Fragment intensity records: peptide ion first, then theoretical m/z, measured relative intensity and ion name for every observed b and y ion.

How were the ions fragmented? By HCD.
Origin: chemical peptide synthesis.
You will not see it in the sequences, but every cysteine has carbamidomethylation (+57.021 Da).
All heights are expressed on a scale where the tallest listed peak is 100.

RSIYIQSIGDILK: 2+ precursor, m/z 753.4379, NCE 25
    147.113 / 49 "y1"
    260.197 / 54 "y2"
    373.281 / 54 "y3"
    424.735 / 3 "b7++"
    488.308 / 5 "y4"
    520.288 / 4 "b4"
    545.329 / 24 "y5"
    567.301 / 33 "b10++"
    623.843 / 17 "b11++"
    633.372 / 13 "b5"
    658.413 / 7 "y6"
    680.385 / 9 "b12++"
    745.445 / 50 "y7"
    761.430 / 27 "b6"
    848.462 / 13 "b7"
    873.504 / 4 "y8"
    961.547 / 21 "b8"
    986.588 / 2 "y9"
    1018.568 / 3 "b9"
    1133.595 / 100 "b10"
    1149.651 / 3 "y10"
    1246.679 / 53 "b11"
    1349.767 / 5 "y12"
    1359.763 / 44 "b12"

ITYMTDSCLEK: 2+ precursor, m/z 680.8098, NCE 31
    147.113 / 8 "y1"
    215.139 / 44 "b2"
    276.155 / 9 "y2"
    378.202 / 7 "b3"
    389.239 / 3 "y3"
    492.212 / 4 "y8++"
    549.270 / 12 "y4"
    573.744 / 2 "y9++"
    636.302 / 35 "y5"
    751.329 / 31 "y6"
    852.377 / 100 "y7"
    983.417 / 78 "y8"
    1146.481 / 96 "y9"
    1247.528 / 33 "y10"

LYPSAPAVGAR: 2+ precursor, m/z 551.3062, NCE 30
    175.119 / 2 "y1"
    277.155 / 8 "b2"
    285.672 / 7 "y6++"
    303.178 / 3 "y3"
    321.190 / 5 "y7++"
    402.246 / 2 "y4"
    413.233 / 100 "y9++"
    473.283 / 3 "y5"
    494.764 / 3 "y10++"
    570.336 / 55 "y6"
    641.373 / 21 "y7"
    728.405 / 30 "y8"
    825.458 / 73 "y9"

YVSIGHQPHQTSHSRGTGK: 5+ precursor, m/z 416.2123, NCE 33
    147.113 / 11 "y1"
    204.134 / 8 "y2"
    263.139 / 19 "b2"
    303.172 / 3 "y6++"
    362.203 / 8 "y4"
    371.701 / 26 "y7++"
    393.201 / 2 "b7++"
    399.202 / 15 "y11+++"
    415.217 / 13 "y8++"
    431.553 / 8 "y12+++"
    465.741 / 18 "y9++"
    518.305 / 7 "y5"
    519.926 / 14 "y14+++"
    529.771 / 17 "y10++"
    538.933 / 38 "y15+++"
    574.286 / 11 "b10++"
    576.628 / 7 "y16+++"
    598.300 / 64 "y11++"
    605.337 / 47 "y6"
    605.638 / 7 "y17+++"
    646.826 / 100 "y12++"
    710.856 / 7 "y13++"
    742.395 / 31 "y7"
    807.896 / 18 "y15++"
    829.427 / 33 "y8"
    930.475 / 62 "y9"
    1058.534 / 33 "y10"
    1195.593 / 10 "y11"
    1292.645 / 9 "y12"

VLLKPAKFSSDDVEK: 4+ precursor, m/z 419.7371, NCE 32
    147.113 / 35 "y1"
    188.116 / 2 "y3++"
    213.160 / 24 "b2"
    276.155 / 35 "y2"
    326.244 / 3 "b3"
    375.224 / 33 "y3"
    408.203 / 4 "y11+++"
    450.902 / 6 "y12+++"
    490.251 / 24 "y4"
    526.291 / 10 "y14+++"
    527.756 / 26 "y9++"
    563.275 / 11 "y10++"
    593.845 / 2 "b11++"
    605.278 / 12 "y5"
    611.801 / 100 "y11++"
    651.359 / 6 "b12++"
    675.849 / 35 "y12++"
    692.310 / 17 "y6"
    732.391 / 5 "y13++"
    779.342 / 37 "y7"
    926.410 / 37 "y8"
    1054.505 / 10 "y9"
    1125.542 / 7 "y10"
    1222.595 / 4 "y11"

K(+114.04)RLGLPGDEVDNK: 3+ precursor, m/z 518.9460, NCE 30
    147.113 / 9 "y1"
    256.669 / 1 "b3++"
    261.156 / 29 "y2"
    341.722 / 9 "b5++"
    376.183 / 12 "y3"
    390.248 / 7 "b6++"
    399.246 / 2 "b2"
    418.759 / 2 "b7++"
    437.201 / 100 "y8++"
    475.251 / 11 "y4"
    493.743 / 1 "y9++"
    512.330 / 3 "b3"
    540.793 / 2 "b9++"
    569.352 / 15 "b4"
    604.294 / 6 "y5"
    647.841 / 1 "b11++"
    682.436 / 89 "b5"
    719.321 / 10 "y6"
    776.342 / 31 "y7"
    836.510 / 2 "b7"
    873.395 / 31 "y8"
    951.537 / 2 "b8"
    1080.580 / 2 "b9"

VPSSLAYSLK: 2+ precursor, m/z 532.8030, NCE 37
    147.113 / 21 "y1"
    197.128 / 14 "b2"
    260.197 / 12 "y2"
    284.160 / 2 "b3"
    347.229 / 30 "y3"
    483.269 / 47 "y9++"
    510.292 / 27 "y4"
    581.329 / 32 "y5"
    694.413 / 16 "y6"
    781.445 / 48 "y7"
    868.477 / 100 "y8"
    965.530 / 19 "y9"

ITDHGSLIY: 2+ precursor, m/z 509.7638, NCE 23
    182.081 / 84 "y1"
    215.139 / 2 "b2"
    295.165 / 19 "y2"
    362.685 / 5 "b7++"
    419.227 / 12 "b8++"
    611.278 / 4 "b6"
    724.362 / 71 "b7"
    804.389 / 2 "y7"
    837.446 / 100 "b8"
    905.436 / 2 "y8"

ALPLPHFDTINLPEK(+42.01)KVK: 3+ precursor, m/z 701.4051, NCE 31
    147.113 / 7 "y1"
    185.128 / 18 "b2"
    282.181 / 7 "b3"
    385.742 / 23 "y6++"
    442.284 / 3 "y7++"
    544.382 / 3 "y4"
    737.419 / 8 "y12++"
    770.477 / 74 "y6"
    805.949 / 17 "y13++"
    854.475 / 100 "y14++"
    883.561 / 7 "y7"
    911.017 / 3 "y15++"
    959.543 / 41 "y16++"
    997.604 / 21 "y8"
    1211.736 / 3 "y10"
    1219.647 / 3 "b11"
    1326.763 / 9 "y11"
    1473.831 / 11 "y12"

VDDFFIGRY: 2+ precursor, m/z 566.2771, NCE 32
    182.081 / 6 "y1"
    215.103 / 32 "b2"
    330.130 / 52 "b3"
    338.182 / 2 "y2"
    395.204 / 51 "y3"
    477.198 / 6 "b4"
    508.288 / 62 "y4"
    624.266 / 3 "b5"
    655.356 / 100 "y5"
    802.425 / 58 "y6"
    917.452 / 78 "y7"
    950.473 / 2 "b8"
    1032.479 / 64 "y8"

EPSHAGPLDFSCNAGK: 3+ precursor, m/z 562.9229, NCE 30
    147.113 / 3 "y1"
    204.134 / 9 "y2"
    275.126 / 2 "y5++"
    275.171 / 9 "y3"
    318.642 / 5 "y6++"
    338.656 / 2 "b7++"
    389.214 / 14 "y4"
    392.176 / 17 "y7++"
    549.245 / 41 "y5"
    554.758 / 2 "y10++"
    579.252 / 3 "b6"
    636.277 / 100 "y6"
    783.345 / 47 "y7"
    898.372 / 55 "y8"
    904.416 / 8 "b9"
    1011.456 / 6 "y9"

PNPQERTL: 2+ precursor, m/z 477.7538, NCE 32
    132.102 / 1 "y1"
    212.103 / 33 "b2"
    372.206 / 24 "y6++"
    389.251 / 4 "y3"
    412.206 / 5 "b7++"
    518.293 / 8 "y4"
    646.352 / 9 "y5"
    743.405 / 100 "y6"
    857.448 / 16 "y7"

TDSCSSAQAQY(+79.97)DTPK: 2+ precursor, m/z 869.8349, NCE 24
    147.113 / 4 "y1"
    244.166 / 50 "y2"
    304.114 / 5 "b3"
    345.213 / 20 "y3"
    460.240 / 6 "y4"
    464.145 / 19 "b4"
    551.177 / 15 "b5"
    638.209 / 8 "b6"
    703.270 / 34 "y5"
    709.246 / 19 "b7"
    718.282 / 24 "y12++"
    761.798 / 80 "y13++"
    819.311 / 16 "y14++"
    831.328 / 31 "y6"
    837.304 / 26 "b8"
    902.366 / 100 "y7"
    908.341 / 15 "b9"
    1030.424 / 25 "y8"
    1101.461 / 52 "y9"
    1188.493 / 62 "y10"
    1275.525 / 46 "y11"
    1394.457 / 5 "b12"
    1495.504 / 16 "b13"

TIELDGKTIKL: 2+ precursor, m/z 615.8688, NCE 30
    132.102 / 4 "y1"
    215.139 / 100 "b2"
    260.197 / 25 "y2"
    344.182 / 39 "b3"
    373.281 / 2 "y3"
    457.266 / 5 "b4"
    474.329 / 4 "y4"
    508.803 / 26 "y9++"
    550.322 / 2 "b10++"
    565.345 / 11 "y10++"
    572.293 / 4 "b5"
    659.445 / 18 "y6"
    757.409 / 18 "b7"
    774.472 / 30 "y7"
    858.457 / 5 "b8"
    887.556 / 33 "y8"
    971.541 / 12 "b9"
    1016.599 / 91 "y9"
    1129.683 / 2 "y10"